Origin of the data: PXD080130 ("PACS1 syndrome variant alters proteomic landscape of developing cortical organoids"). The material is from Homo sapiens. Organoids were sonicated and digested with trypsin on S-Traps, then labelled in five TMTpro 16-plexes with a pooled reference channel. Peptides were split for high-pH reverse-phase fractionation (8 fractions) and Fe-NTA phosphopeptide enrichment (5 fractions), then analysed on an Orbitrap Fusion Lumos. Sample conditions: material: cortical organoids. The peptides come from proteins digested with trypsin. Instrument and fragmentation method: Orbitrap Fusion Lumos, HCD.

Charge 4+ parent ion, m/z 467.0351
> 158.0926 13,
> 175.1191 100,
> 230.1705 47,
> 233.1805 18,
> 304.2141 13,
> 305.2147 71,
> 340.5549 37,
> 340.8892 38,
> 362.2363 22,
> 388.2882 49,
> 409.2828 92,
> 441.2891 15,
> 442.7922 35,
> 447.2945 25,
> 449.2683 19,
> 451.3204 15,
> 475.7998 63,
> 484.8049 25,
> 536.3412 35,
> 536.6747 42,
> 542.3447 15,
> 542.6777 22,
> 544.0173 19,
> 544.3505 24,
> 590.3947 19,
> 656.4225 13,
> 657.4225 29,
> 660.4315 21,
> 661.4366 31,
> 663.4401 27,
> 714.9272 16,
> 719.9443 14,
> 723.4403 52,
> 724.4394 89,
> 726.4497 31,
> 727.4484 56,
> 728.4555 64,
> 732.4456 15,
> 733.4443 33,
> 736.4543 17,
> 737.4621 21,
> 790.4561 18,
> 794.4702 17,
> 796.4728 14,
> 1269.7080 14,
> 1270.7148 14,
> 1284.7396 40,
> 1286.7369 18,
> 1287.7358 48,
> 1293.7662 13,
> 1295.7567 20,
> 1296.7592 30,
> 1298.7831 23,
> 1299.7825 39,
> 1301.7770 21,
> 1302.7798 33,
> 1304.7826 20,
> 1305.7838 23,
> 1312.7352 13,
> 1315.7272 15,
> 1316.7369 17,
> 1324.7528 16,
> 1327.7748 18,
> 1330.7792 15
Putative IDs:
* (tmtpro)-GSK(tmtpro)S(ph)PLK(tmtpro)R: very strong, 99%
Mods: a TMTpro tag on the N-terminus, a TMTpro tag on K3, phosphorylation on S4 and a TMTpro tag on K7
Chemical formula: C61[13C]21H145N16[15N]6O23P
Calculated monoisotopic mass: 1864.1117 Da
Precursor error: -0.2 ppm
Share of listed intensity explained: 22%
Bonds covered: 6 of 7
Protein match: Cytokine-like nuclear factor N-PAC (GLYR1, Q49A26)
Protein's organism: Homo sapiens
Observed mass: 1864.111 Da
Residues the ladder does not order: P5-L6
Fragment matches: y1 (175.1191); y2^2 (304.2141); y4^2 (409.2828); b1 (362.2363); b2 (449.2683); b3^2 (441.2891); y1-NH3 (158.0926); y2-NH3 (590.3947); b4-H3PO4^2 (475.7998); tag ion (305.2147)